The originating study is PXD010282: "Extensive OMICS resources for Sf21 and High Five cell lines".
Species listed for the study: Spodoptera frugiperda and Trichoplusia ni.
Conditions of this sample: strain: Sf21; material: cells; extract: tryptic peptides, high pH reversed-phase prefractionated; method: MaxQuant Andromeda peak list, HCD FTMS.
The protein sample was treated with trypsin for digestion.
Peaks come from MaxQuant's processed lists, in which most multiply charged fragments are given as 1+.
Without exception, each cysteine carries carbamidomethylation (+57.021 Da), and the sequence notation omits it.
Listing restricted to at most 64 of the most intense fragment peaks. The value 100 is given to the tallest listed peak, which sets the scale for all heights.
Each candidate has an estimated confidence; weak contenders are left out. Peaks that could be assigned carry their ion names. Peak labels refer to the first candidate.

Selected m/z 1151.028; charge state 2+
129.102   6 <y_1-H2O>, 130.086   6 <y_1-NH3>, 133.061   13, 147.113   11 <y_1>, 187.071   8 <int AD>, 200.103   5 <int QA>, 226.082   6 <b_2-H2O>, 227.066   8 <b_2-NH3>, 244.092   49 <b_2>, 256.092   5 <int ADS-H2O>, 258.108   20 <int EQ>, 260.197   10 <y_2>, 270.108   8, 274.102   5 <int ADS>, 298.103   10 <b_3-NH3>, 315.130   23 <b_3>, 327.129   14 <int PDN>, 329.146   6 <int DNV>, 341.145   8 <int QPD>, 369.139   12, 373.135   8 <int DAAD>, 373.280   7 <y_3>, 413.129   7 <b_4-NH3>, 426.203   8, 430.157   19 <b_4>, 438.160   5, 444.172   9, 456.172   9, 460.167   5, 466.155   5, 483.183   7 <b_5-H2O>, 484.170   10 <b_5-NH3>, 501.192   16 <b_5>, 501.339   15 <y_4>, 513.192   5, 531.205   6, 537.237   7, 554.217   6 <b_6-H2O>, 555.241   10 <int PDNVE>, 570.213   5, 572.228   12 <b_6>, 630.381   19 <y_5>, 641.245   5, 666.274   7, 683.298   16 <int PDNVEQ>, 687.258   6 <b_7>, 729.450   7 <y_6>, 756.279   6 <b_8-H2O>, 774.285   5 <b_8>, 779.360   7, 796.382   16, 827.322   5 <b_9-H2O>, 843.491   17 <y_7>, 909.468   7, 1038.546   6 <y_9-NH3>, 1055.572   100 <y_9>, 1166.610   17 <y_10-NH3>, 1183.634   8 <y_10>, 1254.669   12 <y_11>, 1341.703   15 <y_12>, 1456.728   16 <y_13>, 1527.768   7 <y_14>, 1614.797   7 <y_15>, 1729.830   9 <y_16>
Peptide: DQADAADSADSAQPDNVEQLIK
Probability: 0.99
Mods: none | Calculated monoisotopic mass: 2300.0404 Da | Matched intensity: 81% | Bond coverage: 19 of 21 | Source protein: Spectrin alpha chain isoform X1 (LOC118262349, A0A9R0DVP7) | Residues: 1437-1458 | Neutral mass: 2300.041 Da